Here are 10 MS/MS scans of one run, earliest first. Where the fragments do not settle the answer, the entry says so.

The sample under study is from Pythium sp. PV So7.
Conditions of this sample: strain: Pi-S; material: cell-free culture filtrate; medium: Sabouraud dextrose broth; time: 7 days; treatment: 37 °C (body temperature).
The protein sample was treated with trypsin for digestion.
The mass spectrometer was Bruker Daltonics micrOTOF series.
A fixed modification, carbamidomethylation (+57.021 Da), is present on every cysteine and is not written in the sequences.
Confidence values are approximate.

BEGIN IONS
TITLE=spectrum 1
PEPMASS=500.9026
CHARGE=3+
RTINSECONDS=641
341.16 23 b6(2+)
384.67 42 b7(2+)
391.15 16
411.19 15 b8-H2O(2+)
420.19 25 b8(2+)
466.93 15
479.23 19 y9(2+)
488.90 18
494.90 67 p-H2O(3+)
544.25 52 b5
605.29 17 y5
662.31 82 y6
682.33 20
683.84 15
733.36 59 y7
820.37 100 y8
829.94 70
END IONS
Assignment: HSGYVHSAGTEEAR (confidence 90%)
Bonds covered: 5 of 13

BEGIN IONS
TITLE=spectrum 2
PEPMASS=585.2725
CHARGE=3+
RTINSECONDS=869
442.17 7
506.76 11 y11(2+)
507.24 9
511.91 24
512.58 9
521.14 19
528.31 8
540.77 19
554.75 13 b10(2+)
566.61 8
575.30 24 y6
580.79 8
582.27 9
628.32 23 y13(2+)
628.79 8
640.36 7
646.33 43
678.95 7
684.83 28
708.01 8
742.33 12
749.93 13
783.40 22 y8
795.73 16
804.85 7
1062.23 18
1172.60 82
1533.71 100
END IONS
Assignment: GYYDKDGTAHAGWAGGK (confidence 90%)
Bonds covered: 5 of 16

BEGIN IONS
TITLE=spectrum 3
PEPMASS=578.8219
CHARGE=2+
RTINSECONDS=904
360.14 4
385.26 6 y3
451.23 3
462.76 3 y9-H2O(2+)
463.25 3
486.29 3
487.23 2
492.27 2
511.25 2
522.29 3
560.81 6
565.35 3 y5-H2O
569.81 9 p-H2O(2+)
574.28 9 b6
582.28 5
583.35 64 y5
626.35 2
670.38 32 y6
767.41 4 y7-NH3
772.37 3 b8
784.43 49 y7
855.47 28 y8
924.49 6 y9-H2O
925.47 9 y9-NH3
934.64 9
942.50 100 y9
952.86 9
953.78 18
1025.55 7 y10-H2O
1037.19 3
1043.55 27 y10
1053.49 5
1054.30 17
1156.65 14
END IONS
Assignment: LTSANSPTPIR (confidence 99%)
Bonds covered: 7 of 10

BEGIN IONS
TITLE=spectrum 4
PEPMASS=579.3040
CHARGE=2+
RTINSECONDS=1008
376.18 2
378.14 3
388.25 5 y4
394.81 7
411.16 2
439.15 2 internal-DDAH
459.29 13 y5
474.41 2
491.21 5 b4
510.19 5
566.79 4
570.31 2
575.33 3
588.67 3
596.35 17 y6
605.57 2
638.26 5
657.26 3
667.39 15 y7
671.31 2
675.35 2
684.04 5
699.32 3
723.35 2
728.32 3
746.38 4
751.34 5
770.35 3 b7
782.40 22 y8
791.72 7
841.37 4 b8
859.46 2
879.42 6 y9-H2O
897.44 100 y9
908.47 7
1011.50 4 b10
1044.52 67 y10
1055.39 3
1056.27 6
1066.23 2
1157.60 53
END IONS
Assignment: LFDDAHAAGLK (confidence 99%)
Bonds covered: 9 of 10

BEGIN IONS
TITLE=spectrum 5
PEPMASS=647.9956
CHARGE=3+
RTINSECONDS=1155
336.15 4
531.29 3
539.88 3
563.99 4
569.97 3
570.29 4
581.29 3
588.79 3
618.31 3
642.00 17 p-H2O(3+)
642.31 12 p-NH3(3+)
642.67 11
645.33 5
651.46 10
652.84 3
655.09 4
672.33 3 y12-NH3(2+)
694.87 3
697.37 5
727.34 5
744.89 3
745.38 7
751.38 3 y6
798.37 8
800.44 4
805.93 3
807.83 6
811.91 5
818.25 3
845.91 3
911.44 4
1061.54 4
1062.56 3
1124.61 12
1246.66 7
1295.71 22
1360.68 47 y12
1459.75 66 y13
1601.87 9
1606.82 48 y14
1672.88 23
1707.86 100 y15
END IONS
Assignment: AYTFVNANPGRPACYLK (confidence 90%)
Bonds covered: 5 of 16

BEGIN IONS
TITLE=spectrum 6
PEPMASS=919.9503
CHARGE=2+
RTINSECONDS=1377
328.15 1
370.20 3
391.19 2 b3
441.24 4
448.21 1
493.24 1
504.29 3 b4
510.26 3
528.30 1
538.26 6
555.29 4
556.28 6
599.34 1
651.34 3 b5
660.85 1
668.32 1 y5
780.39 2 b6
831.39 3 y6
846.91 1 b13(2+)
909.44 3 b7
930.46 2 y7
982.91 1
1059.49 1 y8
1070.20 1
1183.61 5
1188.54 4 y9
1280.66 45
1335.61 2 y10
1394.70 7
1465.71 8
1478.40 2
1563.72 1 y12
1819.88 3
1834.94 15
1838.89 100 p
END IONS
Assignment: FKDIFEEVYQTEYK (confidence 90%)
Bonds covered: 9 of 13

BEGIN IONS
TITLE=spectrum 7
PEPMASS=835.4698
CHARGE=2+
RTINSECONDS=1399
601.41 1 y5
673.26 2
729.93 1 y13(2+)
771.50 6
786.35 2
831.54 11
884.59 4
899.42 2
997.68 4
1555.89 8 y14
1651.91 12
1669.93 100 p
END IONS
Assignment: NPSDCLLLGVLNVKK (confidence 60%)

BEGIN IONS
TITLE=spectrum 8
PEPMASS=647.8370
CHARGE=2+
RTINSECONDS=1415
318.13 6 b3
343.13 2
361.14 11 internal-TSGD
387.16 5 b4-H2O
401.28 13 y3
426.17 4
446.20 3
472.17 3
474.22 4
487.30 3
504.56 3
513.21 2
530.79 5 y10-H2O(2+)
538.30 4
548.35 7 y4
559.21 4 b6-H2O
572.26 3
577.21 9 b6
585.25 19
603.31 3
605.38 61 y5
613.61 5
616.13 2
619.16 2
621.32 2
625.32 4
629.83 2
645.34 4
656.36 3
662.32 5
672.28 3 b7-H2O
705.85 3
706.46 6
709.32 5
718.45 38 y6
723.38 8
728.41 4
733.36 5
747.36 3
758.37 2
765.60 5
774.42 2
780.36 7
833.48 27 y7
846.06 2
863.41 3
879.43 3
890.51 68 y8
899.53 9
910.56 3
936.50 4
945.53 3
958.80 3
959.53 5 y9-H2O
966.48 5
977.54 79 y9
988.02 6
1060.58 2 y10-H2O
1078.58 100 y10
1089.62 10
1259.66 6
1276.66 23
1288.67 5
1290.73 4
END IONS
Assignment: SETSGDLGFLLR (confidence 99%)
Bonds covered: 8 of 11

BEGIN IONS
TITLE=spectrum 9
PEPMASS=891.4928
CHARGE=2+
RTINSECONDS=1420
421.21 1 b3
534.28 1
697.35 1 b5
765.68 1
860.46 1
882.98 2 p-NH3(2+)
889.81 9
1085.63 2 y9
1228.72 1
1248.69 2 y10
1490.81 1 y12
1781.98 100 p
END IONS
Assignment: YKELYNQSLLELIR (confidence 90%)
Bonds covered: 4 of 13

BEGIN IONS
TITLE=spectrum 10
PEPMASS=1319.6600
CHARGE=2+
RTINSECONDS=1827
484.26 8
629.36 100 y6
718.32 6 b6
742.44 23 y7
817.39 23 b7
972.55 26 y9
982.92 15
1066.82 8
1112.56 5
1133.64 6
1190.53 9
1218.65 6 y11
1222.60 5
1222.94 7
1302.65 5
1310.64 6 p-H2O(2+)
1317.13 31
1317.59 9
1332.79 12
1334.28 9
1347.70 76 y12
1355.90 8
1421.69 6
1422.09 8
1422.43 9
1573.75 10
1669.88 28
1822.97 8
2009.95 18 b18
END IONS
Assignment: EMTDQIVGGNVFEFVTEIPNTVAK (confidence 90%)
Bonds covered: 7 of 23